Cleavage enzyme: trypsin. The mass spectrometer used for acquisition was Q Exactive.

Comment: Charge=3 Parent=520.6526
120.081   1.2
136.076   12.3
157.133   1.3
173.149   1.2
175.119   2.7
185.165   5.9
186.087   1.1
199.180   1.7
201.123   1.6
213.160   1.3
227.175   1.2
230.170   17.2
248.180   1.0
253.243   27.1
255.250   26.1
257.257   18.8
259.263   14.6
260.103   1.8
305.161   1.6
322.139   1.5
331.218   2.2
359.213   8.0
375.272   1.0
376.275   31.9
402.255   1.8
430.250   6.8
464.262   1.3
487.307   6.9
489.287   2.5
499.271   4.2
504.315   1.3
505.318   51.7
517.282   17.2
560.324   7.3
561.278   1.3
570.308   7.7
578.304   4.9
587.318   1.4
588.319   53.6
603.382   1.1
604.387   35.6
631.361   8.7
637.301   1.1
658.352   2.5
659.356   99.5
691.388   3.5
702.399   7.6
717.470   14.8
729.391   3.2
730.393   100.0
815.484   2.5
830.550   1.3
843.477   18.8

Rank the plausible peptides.
(tmt)-EASAAAILVEK(tmt)
Posterior probability: 99%

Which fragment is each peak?
376.275 -> y1; 505.318 -> y2; 604.387 -> y3; 717.470 -> y4; 830.550 -> y5; 359.213 -> b1; 430.250 -> b2; 517.282 -> b3; 588.319 -> b4; 659.356 -> b5; 730.393 -> b6; 843.477 -> b7; 487.307 -> y2-H2O; 499.271 -> b3-H2O; 570.308 -> b4-H2O; 331.218 -> a1; 402.255 -> a2; 489.287 -> a3; 560.324 -> a4; 631.361 -> a5; 702.399 -> a6; 815.484 -> a7; 185.165 -> int. LV-CO; 199.180 -> int. IL-CO; 213.160 -> int. LV; 227.175 -> int. IL; 230.170 -> whole tag

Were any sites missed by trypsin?
None present.